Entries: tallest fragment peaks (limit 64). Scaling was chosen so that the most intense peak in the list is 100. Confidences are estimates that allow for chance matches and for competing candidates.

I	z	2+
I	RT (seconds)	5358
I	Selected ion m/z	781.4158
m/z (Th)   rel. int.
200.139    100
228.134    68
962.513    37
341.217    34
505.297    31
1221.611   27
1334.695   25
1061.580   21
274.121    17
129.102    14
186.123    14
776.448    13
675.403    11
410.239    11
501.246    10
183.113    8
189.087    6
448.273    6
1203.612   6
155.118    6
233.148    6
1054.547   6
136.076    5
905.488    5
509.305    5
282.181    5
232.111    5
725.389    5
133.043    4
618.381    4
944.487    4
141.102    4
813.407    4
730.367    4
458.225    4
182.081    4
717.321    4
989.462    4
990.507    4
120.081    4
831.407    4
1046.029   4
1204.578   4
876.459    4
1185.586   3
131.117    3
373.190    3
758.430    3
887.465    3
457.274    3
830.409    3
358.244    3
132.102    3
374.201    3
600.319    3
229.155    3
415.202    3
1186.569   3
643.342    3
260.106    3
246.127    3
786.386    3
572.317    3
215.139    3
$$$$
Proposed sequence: NILC[Carbamidomethyl]VGETGLGKSTL
Match confidence: 50%
Competing matches: NILC[Carbamidomethyl]VGETGIGKSTL (50%)
Leucine and isoleucine cannot be told apart here.
Observed mass: 1560.817 Da
Peaks accounted for, assuming the first:
- 200.139: a2
- 228.134: b2
- 962.513: y10
- 341.217: b3
- 505.297: y5
- 1221.611: y12
- 1334.695: y13
- 1061.580: y11
- 274.121: int(LC[Carbamidomethyl])
- 186.123: int(GK)
- 776.448: y8
- 675.403: y7
- 501.246: b4
- 189.087: int(ST)
- 448.273: y4
- 1203.612: y12-H2O
- 233.148: y2
- 905.488: y9
- 232.111: int(C[Carbamidomethyl]V-CO)
- 133.043: Imm-C(cam)
- 618.381: y6
- 1204.578: y12-NH3
- 373.190: int(LC[Carbamidomethyl]V)
- 758.430: y8-H2O
- 132.102: y1
- 374.201: int(GKST)
- 600.319: b5
- 260.106: int(C[Carbamidomethyl]V)
- 246.127: int(LC[Carbamidomethyl]-CO)
- 786.386: b7
- 215.139: y2-H2O

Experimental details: The sample under study is from Homo sapiens. Conditions of this sample: material: prefrontal cortex, sarkosyl-insoluble filament extract; clinical group: FTLD-TDP type C; extract: sarkosyl-insoluble, chymotrypsin digest; fraction: 5. Protein digestion was performed with chymotrypsin. Instrument = Q Exactive Plus; fragmentation = HCD.